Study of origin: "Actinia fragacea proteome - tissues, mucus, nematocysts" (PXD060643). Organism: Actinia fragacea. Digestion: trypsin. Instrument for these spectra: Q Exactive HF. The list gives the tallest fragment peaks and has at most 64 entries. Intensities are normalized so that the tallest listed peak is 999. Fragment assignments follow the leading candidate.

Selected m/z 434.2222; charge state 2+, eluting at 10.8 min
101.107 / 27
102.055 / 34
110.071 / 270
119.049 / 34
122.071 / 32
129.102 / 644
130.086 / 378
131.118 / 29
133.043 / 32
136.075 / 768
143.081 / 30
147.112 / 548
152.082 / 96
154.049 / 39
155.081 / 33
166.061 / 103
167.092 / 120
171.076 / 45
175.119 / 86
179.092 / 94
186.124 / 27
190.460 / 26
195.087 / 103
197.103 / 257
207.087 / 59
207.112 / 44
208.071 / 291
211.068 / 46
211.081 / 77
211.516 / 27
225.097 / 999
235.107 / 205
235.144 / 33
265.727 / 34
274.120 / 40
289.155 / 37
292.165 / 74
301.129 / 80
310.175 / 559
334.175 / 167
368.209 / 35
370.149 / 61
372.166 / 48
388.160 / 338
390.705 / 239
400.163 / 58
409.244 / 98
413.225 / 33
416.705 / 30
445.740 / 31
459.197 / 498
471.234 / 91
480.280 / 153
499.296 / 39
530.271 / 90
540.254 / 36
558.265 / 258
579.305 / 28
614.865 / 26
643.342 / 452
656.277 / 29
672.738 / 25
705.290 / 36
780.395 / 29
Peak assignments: 147.112 y(1) +K, 310.175 y(2) +Y, 409.244 y(3) +V, 480.280 y(4) +A, 643.342 y(5) +Y, 780.395 y(6) +H, 390.705 y(6)²⁺, 225.097 b(2) +SH, 388.160 b(3) +Y, 459.197 b(4) +A, 558.265 b(5) +V, 129.102 y(1)-H2O, 130.086 y(1)-NH3, 292.165 y(2)-H2O, 207.087 b(2)-H2O, 370.149 b(3)-H2O, 540.254 b(5)-H2O, 197.103 a(2), 530.271 a(5), 207.112 int YA-CO, 235.107 int YA, 301.129 int HY, 334.175 int YAV, 372.166 int HYA, 471.234 int HYAV, 101.107 immonium K, 110.071 immonium H, 136.075 immonium Y
Interpretation: SHYAVYK, confident, 99%
Modified residues: none; Formula: C41H58N10O11; Mass error: +1.4 ppm; Explained intensity: 80%; Bonds covered: 6 of 6; Source protein: Neutral and basic amino acid transport protein rBAT-like (LOC116304662, A0A6P8ITS1); Order not shown by the fragments: none